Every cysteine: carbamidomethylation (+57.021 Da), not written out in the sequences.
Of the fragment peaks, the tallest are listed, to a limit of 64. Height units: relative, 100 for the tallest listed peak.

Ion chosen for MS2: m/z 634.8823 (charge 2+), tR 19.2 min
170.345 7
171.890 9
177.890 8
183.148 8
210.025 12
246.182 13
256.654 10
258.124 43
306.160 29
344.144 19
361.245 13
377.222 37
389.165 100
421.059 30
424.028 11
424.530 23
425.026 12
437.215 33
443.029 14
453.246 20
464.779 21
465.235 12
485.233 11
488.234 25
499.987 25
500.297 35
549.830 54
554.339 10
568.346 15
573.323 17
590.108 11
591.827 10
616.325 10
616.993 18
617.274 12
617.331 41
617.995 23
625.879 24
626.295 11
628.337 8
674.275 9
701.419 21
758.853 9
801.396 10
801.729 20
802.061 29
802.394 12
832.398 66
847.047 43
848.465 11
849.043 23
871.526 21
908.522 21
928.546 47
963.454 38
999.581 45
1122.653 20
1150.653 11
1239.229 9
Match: VAVAGGIKPDTIK
ID confidence: very strong
Not ruled out: none
Modifications: none | Molecular formula: C57H101N15O17 | Theoretical neutral mass: 1267.7500 Da | Error: +0.0 ppm | Explained intensity: 27% | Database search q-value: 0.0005 | Protein: 3-hexulose-6-phosphate synthase (SAV0570, Q99W39) | Residues: 162-174 | Observed mass: 1267.750 Da | Residues the ladder does not order: V1-A2, G6-I7, P9-D10, T11-I12
Peak labels:
361.245	y(3)
464.779	y(9)²⁺
500.297	y(10)²⁺
549.830	y(11)²⁺
568.346	b(7)
573.323	y(5)
625.879	precursor-H2O²⁺
701.419	y(6)
871.526	y(8)
908.522	b(10)
928.546	y(9)
999.581	y(10)
1122.653	b(12)

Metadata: Sample species: Staphylococcus aureus. Live cells labelled with biotinylated probes (2 µM) or DMSO, lysed in RIPA, streptavidin enrichment, on-bead trypsin digestion, C18 cleanup; nanoLC C18 60 min gradient, Orbitrap Exploris 480 DDA Top20; Proteome Discoverer 2.5. Recorded for this sample: strain: USA300 JE2; material: cells; medium: tryptic soy agar with 100 mM MgCl2; time: 24 h growth; extract: streptavidin enrichment of probe-labelled proteins. The digestion used trypsin. The data were collected using CID fragmentation.